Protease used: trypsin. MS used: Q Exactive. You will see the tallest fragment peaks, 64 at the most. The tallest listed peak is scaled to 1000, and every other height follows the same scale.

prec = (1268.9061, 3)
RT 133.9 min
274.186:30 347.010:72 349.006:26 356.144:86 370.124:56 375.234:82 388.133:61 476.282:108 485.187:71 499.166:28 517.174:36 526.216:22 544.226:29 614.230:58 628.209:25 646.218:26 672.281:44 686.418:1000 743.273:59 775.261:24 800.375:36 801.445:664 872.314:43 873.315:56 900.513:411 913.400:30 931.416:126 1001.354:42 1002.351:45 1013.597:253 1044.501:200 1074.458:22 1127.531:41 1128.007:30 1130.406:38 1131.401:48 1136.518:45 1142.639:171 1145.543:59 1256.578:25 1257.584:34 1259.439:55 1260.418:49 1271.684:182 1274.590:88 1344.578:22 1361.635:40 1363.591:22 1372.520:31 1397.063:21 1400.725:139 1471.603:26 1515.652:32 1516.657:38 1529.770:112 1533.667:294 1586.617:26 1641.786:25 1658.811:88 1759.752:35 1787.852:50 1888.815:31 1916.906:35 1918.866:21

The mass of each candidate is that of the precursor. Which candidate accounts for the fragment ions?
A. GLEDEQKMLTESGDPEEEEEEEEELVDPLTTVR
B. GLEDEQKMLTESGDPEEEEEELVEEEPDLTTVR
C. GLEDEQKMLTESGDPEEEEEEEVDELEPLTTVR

A, peptide GLEDEQKMLTESGDPEEEEEEEEELVDPLTTVR. Series b and y, matched ions: 26 for A, 21 for B and 22 for C.

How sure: 0.99
Identified fragments: 274.186 is y2; 375.234 is y3; 476.282 is y4; 686.418 is y6; 801.445 is y7; 900.513 is y8; 1013.597 is y9; 1142.639 is y10; 1271.684 is y11; 1400.725 is y12; 1529.770 is y13; 1658.811 is y14; 1787.852 is y15; 1916.906 is y16; 1136.518 is y19^2; 544.226 is b5; 672.281 is b6; 800.375 is b7; 931.416 is b8; 1044.501 is b9; 1145.543 is b10; 1274.590 is b11; 1361.635 is b12; 1533.667 is b14; 1759.752 is b16; 1888.815 is b17; 1641.786 is y14-NH3; 1128.007 is y19-NH3^2; 526.216 is b5-H2O; 913.400 is b8-H2O; 1127.531 is b10-H2O; 1256.578 is b11-H2O; 1515.652 is b14-H2O; 1516.657 is b14-NH3; 356.144 is internal-PEE; 370.124 is internal-EEE-H2O; 388.133 is internal-EEE; 485.187 is internal-PEEE; 517.174 is internal-EEEE; 614.230 is internal-PEEEE; 743.273 is internal-PEEEEE; 1257.584 is b11-H2O+i